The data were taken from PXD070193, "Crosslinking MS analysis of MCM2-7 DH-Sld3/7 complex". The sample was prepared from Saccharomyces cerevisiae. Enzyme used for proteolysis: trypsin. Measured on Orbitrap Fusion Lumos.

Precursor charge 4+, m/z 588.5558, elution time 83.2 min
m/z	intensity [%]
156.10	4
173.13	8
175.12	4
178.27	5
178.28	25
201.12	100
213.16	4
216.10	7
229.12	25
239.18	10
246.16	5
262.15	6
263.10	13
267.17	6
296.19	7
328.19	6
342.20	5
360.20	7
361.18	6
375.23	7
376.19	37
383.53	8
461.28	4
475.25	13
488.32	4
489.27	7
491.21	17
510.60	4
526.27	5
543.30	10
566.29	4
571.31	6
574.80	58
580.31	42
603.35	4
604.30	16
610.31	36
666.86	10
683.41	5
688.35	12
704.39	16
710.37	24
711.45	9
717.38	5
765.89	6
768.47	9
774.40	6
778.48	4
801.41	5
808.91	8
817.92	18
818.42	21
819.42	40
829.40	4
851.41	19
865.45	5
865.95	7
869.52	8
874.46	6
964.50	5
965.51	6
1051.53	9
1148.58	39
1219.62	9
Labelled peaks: 201.12 = a(2), 574.80 = y(10)++, 1148.58 = y(10), 376.19 = b(3), 610.31 = y(11)++, 229.12 = b(2), 710.37 = y(13)++, 818.42 = y(15)++ 13C, 851.41 = y(7), 817.92 = y(15)++, 491.21 = b(4), 604.30 = b(5), 263.10 = internal-FD, 688.35 = y(6), 666.86 = y(12)++, 1051.53 = y(9), 1219.62 = y(11), 808.91 = y(15)-H2O++, 383.53 = y(10)+++, 216.10 = internal-SQ, 489.27 = internal-IFDI, 865.95 = y(16)-NH3++, 765.89 = y(14)-NH3++, 874.46 = y(16)++, 774.40 = y(14)++, 865.45 = y(16)-H2O++, 526.27 = y(9)++, 964.50 = y(8), 717.38 = b(6), 342.20 = internal-DIL
ID: DIFDILSQSLAPSIYGHD(-18.01)HIK (likely, 80%)